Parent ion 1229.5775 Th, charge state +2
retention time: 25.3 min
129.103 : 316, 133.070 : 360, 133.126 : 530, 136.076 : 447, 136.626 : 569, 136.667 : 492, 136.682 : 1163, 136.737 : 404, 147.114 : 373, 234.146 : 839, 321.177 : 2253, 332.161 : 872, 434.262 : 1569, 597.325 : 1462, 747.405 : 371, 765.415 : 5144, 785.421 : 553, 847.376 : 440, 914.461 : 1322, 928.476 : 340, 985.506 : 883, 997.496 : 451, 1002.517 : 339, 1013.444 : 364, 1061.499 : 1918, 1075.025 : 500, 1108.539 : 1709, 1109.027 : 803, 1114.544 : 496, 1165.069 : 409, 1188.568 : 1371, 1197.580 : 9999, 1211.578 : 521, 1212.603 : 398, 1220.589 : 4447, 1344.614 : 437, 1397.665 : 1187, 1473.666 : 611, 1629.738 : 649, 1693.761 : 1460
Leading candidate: EISGRLEEM[+15.9949]PGEEGYPAYLSSK
Match confidence: 99%
Modified residues: oxidation on M9
Molecular formula: C106H164N26O39S
Theoretical neutral mass: 2457.1370 Da
Mass error: +1.4 ppm
Source protein: A-type ATP synthase subunit A (atpA, Q6LYE7)
Location: 340-361
Peak labels: y1-H2O (129.103), immonium Y (136.076), y1 (147.114), y2 (234.146), y3 (321.177), int YPA (332.161), y4 (434.262), y5 (597.325), y7-H2O (747.405), y7 (765.415), b7 (785.421), b15^2+ (847.376), b8 (914.461), y8 (928.476), y9 (985.506), b9-CH4SO (997.496), b9 (1061.499), y10 (1114.544), y21^2+ (1165.069), b11-H2O (1197.580), prec-H2O^2+ (1220.589), b12 (1344.614), y13 (1397.665), b13 (1473.666), b15-CH4SO (1629.738), b15 (1693.761)

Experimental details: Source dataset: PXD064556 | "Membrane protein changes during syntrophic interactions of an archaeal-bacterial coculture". Species in the dataset: Nitratidesulfovibrio vulgaris str. Hildenborough and Methanococcus maripaludis S2. Digestion: trypsin. Instrument used: Orbitrap Exploris 480. Fragmentation used: HCD.